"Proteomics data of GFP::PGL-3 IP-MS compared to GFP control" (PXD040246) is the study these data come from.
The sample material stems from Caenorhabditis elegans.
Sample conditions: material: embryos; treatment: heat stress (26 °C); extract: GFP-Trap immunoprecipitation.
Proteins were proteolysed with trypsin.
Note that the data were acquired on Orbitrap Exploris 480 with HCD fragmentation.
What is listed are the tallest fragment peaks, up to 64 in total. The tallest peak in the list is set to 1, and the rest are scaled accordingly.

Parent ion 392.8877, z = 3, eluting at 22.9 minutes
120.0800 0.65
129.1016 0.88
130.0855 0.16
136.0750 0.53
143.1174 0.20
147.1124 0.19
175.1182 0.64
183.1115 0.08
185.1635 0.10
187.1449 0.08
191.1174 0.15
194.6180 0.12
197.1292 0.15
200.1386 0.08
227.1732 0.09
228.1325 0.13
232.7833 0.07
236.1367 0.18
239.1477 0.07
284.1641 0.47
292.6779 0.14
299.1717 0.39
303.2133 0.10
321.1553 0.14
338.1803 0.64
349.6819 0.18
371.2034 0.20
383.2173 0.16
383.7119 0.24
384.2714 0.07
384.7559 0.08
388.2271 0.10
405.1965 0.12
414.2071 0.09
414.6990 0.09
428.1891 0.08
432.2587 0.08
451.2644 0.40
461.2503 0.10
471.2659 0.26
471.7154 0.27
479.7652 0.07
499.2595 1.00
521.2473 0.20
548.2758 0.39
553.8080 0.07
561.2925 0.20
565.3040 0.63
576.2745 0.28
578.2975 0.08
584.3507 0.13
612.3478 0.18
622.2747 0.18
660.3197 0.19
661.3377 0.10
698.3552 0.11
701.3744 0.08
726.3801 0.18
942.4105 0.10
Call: VRDQLNIYR, almost certain
Modified residues: none
Molecular formula: C51H85N17O15
Theoretical neutral mass: 1175.6411 Da
Matched intensity: 49%
Source protein: Chromo domain-containing protein (cec-10, Q9N4L7)
Taxon: Caenorhabditis elegans
Peak identities: {"499.2595": "b4", "120.0800": "b2-17^2+", "175.1182": "y1", "338.1803": "y2", "565.3040": "y4", "136.0750": "imm(Y)", "451.2644": "y3", "548.2758": "y4-17", "471.2659": "a4", "371.2034": "b3", "726.3801": "b6", "612.3478": "b5", "321.1553": "y2-17", "228.1325": "int(LN)", "584.3507": "a5", "461.2503": "y7^2+", "200.1386": "int(LN-28)", "239.1477": "b2-17"}